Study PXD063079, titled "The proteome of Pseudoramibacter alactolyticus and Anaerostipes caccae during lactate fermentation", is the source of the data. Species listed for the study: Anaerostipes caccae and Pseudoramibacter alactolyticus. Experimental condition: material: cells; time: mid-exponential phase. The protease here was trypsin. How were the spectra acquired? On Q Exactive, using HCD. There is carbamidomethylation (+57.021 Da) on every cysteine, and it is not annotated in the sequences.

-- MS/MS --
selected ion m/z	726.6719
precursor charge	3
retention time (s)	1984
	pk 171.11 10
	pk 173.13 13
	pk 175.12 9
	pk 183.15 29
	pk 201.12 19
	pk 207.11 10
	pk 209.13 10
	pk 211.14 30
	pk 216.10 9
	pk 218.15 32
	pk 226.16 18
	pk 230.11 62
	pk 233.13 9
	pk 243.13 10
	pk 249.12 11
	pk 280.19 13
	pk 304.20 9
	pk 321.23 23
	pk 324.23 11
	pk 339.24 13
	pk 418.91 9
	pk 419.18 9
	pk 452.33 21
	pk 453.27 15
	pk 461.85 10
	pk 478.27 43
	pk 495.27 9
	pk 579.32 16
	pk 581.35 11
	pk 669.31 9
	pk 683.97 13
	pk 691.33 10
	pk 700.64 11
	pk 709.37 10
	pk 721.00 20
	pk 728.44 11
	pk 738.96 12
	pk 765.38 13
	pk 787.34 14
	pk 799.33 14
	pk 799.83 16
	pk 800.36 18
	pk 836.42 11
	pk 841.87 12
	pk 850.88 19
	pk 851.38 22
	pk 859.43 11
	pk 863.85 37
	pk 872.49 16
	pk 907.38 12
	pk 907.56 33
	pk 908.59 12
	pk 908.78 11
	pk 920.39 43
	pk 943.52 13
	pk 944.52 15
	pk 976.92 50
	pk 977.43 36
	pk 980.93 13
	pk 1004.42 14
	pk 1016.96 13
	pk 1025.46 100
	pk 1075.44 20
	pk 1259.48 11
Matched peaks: y2+ +AK 218.15, y4+ +PY 478.27, y5+ +T 579.32, y9+ 1004.42, y10+ +A 1075.44, y15++ 799.33, y16++ +E 863.85, y17++ +L 920.39, y18++ +L 976.92, y19++ +P 1025.46, y19+++ 683.97, b2+ +KP 226.16, b3+ +L 339.24, b4+ +L 452.33, b6+ +EF 728.44, b8+ +SG 872.49, b9+ +A 943.52, b15++ 800.36, b16++ +T 850.88, b18++ +PY 980.93, y2-NH3+ 201.12, y19-NH3++ 1016.96, b2-NH3+ 209.13, b3-H2O+ 321.23, b16-H2O++ 841.87, prec-NH3+++ 721.00, int(PL-CO) 183.15, int(PL) 211.14, int(SGA) 216.10, int(LE) 243.13, int(PLL) 324.23, int(PLLE) 453.27, y15++ 13C 799.83, b16++ 13C 851.38, b9+ 13C 944.52
Best hit: KPLLEFSGACAGCGETPYAK and a sodium ion in place of a proton (+21.982 Da), position not fixed by the fragments (90%)
From protein: Pyruvate:ferredoxin oxidoreductase (nifJ, B0MBA7); Protein positions: 808-827